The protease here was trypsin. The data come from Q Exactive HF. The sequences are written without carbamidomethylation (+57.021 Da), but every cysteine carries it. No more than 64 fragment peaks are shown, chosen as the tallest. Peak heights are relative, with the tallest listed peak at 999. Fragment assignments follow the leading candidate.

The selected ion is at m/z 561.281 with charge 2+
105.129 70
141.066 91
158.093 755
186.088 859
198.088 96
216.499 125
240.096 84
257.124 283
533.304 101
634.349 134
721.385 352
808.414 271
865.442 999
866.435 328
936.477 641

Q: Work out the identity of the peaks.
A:
- 158.093: a2
- 186.088: b2
- 240.096: b3-17
- 257.124: b3
- 533.304: y5
- 634.349: y6
- 721.385: y7
- 808.414: y8
- 865.442: y9
- 936.477: y10

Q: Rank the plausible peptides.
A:
1) NAAGSSTTASVR 99%

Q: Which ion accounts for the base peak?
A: The ion at m/z 865.442 is y9, corresponding to the last 9 residues (GSSTTASVR), charge 1+.

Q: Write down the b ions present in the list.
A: b2 and b3.

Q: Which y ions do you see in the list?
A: y5, y6, y7, y8, y9 and y10.